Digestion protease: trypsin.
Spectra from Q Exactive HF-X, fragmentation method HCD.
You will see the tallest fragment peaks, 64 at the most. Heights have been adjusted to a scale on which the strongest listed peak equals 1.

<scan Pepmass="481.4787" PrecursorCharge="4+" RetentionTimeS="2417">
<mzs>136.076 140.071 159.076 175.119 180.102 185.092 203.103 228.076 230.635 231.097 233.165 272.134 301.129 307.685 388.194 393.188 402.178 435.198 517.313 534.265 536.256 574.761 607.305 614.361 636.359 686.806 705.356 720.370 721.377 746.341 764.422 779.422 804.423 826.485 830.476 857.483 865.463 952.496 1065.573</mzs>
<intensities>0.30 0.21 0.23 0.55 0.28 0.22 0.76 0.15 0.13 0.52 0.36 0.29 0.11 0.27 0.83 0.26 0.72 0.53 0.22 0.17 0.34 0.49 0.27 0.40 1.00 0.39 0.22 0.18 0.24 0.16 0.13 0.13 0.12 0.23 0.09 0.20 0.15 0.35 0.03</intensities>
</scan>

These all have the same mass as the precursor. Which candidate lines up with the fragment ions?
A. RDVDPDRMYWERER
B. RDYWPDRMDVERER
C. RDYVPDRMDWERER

C, peptide RDYVPDRMDWERER.

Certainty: confident
Identified fragments: 175.119 y1+, 230.635 y3++, 388.194 y5++, 393.188 y8+++, 272.134 b2+, 435.198 b3+, 534.265 b4+, 746.341 b6+, 574.761 b9++, 686.806 y10-NH3++, 136.076 imm Y
Probable second peptide in the scan: TEFLSTQPHNLR (3+, m/z 481.58): 231.097 b2+, 636.359 y5+, 865.463 y7+, 952.496 y8+, 1065.573 y9+